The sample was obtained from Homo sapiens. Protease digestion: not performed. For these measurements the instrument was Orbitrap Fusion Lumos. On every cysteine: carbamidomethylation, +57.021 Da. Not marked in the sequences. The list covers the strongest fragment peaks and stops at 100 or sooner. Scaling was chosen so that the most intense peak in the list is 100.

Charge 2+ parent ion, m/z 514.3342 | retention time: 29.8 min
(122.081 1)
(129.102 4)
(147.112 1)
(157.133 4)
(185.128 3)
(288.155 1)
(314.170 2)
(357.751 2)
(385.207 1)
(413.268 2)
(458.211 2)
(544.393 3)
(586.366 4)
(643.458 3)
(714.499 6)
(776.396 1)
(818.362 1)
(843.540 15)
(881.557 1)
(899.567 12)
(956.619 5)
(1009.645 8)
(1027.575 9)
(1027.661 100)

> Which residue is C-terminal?
Lysine, symbol K.

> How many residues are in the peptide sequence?
9 residues in total.

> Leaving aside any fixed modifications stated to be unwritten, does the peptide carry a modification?
Nope.

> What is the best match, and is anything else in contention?
ALEAVKRLK
How sure: high

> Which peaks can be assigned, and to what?
129.102 → y1-H2O
147.112 → y1
157.133 → a2
185.128 → b2
314.170 → b3
357.751 → y6²⁺
385.207 → b4
413.268 → y7-H2O²⁺
544.393 → y4
643.458 → y5
714.499 → y6
843.540 → y7
881.557 → b8
956.619 → y8
1027.661 → parent

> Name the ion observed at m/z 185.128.
The peak at m/z 185.128 is the ion b2, which here means the first 2 residues (AL), charge 1+.